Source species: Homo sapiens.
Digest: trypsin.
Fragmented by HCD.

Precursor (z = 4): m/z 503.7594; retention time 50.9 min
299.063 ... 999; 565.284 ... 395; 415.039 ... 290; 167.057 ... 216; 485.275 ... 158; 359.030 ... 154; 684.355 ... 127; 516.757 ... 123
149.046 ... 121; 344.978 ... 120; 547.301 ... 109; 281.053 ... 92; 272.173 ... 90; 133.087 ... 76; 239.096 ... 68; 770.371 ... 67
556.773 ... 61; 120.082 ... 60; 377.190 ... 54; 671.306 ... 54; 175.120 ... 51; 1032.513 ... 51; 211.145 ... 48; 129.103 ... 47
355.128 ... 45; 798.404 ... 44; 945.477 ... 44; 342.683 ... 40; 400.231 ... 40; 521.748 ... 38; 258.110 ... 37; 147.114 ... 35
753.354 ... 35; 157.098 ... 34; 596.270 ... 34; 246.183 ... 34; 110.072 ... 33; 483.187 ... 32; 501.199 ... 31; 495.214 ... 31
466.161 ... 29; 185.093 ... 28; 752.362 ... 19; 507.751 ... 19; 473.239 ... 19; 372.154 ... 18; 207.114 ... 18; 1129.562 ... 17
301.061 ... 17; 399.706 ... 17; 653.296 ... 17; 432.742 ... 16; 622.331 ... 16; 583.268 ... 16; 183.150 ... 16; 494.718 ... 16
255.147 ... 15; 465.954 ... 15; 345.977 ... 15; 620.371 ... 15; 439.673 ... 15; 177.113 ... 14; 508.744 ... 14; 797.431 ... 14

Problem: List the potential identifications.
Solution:
- EDQQLGVIPSFNHFQPR [0.99]

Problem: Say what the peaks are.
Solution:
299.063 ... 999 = n/a; 565.284 ... 395 = y(9) 2+; 415.039 ... 290 = n/a; 167.057 ... 216 = n/a; 485.275 ... 158 = n/a; 359.030 ... 154 = n/a; 684.355 ... 127 = y(5); 516.757 ... 123 = y(8) 2+
149.046 ... 121 = n/a; 344.978 ... 120 = n/a; 547.301 ... 109 = y(4); 281.053 ... 92 = n/a; 272.173 ... 90 = y(2); 133.087 ... 76 = n/a; 239.096 ... 68 = n/a; 770.371 ... 67 = b(7)
556.773 ... 61 = y(9)-NH3 2+; 120.082 ... 60 = imm. F; 377.190 ... 54 = y(9) 3+; 671.306 ... 54 = b(6); 175.120 ... 51 = y(1); 1032.513 ... 51 = y(8); 211.145 ... 48 = n/a; 129.103 ... 47 = n/a
355.128 ... 45 = b(3)-H2O; 798.404 ... 44 = y(6); 945.477 ... 44 = y(7); 342.683 ... 40 = y(5) 2+; 400.231 ... 40 = y(3); 521.748 ... 38 = n/a; 258.110 ... 37 = n/a; 147.114 ... 35 = n/a
753.354 ... 35 = b(7)-NH3; 157.098 ... 34 = n/a; 596.270 ... 34 = b(5)-H2O; 246.183 ... 34 = n/a; 110.072 ... 33 = imm. H; 483.187 ... 32 = b(4)-H2O; 501.199 ... 31 = b(4); 495.214 ... 31 = n/a
466.161 ... 29 = n/a; 185.093 ... 28 = n/a; 752.362 ... 19 = b(7)-H2O; 507.751 ... 19 = y(8)-H2O 2+; 473.239 ... 19 = y(7) 2+; 372.154 ... 18 = int. DQQ; 207.114 ... 18 = n/a; 1129.562 ... 17 = y(9)
301.061 ... 17 = n/a; 399.706 ... 17 = y(6) 2+; 653.296 ... 17 = b(6)-H2O; 432.742 ... 16 = n/a; 622.331 ... 16 = n/a; 583.268 ... 16 = int. PSFNH; 183.150 ... 16 = n/a; 494.718 ... 16 = n/a
255.147 ... 15 = y(2)-NH3; 465.954 ... 15 = n/a; 345.977 ... 15 = n/a; 620.371 ... 15 = n/a; 439.673 ... 15 = n/a; 177.113 ... 14 = n/a; 508.744 ... 14 = n/a; 797.431 ... 14 = n/a

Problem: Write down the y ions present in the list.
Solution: y1, y2, y3, y4, y5, y6, y7, y8 and y9.

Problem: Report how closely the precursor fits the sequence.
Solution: The calculated m/z is 503.7551, so the error is +8.6 ppm.

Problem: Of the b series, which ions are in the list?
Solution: b4, b6 and b7.

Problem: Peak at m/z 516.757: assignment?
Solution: m/z 516.757, ion y(8) 2+, the last 8 residues (SFNHFQPR), charge 2+.